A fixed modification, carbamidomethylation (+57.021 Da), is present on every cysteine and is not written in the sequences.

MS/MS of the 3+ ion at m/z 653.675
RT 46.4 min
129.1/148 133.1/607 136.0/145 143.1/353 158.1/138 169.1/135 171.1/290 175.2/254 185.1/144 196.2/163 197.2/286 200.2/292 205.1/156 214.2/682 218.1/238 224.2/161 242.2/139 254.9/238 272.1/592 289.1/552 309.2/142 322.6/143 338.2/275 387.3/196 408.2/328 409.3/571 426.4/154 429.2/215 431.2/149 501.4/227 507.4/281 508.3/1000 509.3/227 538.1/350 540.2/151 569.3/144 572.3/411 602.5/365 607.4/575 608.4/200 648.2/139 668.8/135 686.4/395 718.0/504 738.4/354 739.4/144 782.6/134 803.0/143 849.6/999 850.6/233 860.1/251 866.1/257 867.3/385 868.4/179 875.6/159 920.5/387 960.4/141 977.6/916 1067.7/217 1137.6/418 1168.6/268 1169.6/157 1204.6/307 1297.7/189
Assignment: QLLAVHETAEEMVVHPR (firm, 99%)
Mods: none | Theoretical neutral mass: 1958.0044 Da | Share of listed intensity explained: 48% | Precursor neutral mass: 1958.003 Da
Ions assigned: y4 508.3, a2 214.2, y2 272.1, y5 607.4, y3 409.3, y12^2+ 718.0, y7 867.3, b11-H2O^2+ 602.5, y6 738.4, b10-H2O^2+ 538.1, b4-H2O 408.2, b5-H2O 507.4, b3-NH3 338.2, y10 1168.6, y1 175.2, y4^2+ 254.9, y4 isotope 509.3, y9 1067.7, y5 isotope 608.4, y11 1297.7, y7 isotope 868.4, b2-H2O 224.2, y10 isotope 1169.6, y3^2+ 205.1, b4 426.4, y6 isotope 739.4, y14^2+ 803.0, b2 242.2, y1-NH3 158.1

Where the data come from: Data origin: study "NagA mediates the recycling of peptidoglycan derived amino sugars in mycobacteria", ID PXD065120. In terms of species, the sample is from Mycolicibacterium smegmatis. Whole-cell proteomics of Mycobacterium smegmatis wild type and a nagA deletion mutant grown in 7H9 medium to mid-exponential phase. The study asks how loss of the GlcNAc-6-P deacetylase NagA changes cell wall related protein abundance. Sample conditions: material: whole cells; medium: Middlebrook 7H9; time: mid-exponential phase (OD600 0.8); genotype: wild type. Enzyme used for proteolysis: trypsin. Data acquired on Orbitrap Fusion. Low-resolution MS/MS; allow 0.5 m/z on fragment masses.